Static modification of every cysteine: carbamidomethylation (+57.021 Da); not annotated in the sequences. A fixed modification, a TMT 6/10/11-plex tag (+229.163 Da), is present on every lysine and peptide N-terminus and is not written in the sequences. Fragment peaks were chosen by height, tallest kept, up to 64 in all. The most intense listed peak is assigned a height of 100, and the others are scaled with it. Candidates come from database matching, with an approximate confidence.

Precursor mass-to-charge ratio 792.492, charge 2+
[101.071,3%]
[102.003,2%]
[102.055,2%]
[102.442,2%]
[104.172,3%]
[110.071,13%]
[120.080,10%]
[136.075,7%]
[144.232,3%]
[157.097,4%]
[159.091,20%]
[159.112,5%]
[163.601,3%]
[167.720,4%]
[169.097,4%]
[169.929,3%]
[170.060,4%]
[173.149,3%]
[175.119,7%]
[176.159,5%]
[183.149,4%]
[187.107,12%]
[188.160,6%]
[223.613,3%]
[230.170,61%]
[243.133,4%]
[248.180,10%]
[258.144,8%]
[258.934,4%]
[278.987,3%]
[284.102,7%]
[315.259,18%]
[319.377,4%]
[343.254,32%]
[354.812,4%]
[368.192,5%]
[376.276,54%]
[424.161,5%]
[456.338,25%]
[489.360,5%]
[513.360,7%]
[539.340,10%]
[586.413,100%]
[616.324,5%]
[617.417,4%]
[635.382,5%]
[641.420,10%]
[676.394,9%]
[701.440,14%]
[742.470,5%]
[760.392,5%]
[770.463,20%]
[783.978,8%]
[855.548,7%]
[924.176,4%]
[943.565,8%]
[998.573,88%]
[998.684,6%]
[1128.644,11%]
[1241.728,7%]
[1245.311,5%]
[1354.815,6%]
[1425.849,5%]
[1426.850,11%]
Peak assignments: 376.276 [y(1)] | 489.360 [y(2)] | 586.413 [y(3)] | 701.440 [y(4)] | 943.565 [y(6)] | 1128.644 [y(8)] | 1241.728 [y(9)] | 343.254 [b(1)] | 456.338 [b(2)] | 513.360 [b(3)] | 641.420 [b(4)] | 770.463 [b(5)] | 998.573 [b(7)] | 315.259 [a(1)] | 742.470 [a(5)] | 783.978 [precursor-17^2+] | 243.133 [internal EI] | 101.071 [imm(Q)] | 102.055 [imm(E)] | 230.170 [cleaved tag]
Interpretation: LLGQEIDPLK (near certain)
Molecular formula: C67[13C]8H128N14[15N]2O20
Explained intensity: 65%
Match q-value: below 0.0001
Source protein: Aminotransferase class I/classII large domain-containing protein (KYAT1, A0ABI8AII4)
Residues: 117-126
Species: Felis catus
Neutral mass: 1582.969 Da
Residues the ladder does not order: none

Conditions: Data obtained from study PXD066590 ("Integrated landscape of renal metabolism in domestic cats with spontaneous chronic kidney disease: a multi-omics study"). Species of origin: Felis catus. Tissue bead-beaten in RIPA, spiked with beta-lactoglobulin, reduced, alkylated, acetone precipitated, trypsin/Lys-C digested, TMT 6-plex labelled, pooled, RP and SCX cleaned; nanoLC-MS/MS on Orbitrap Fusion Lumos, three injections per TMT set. Sample details: material: kidney cortex. The digestion used trypsin. Instrument | Orbitrap Fusion Lumos.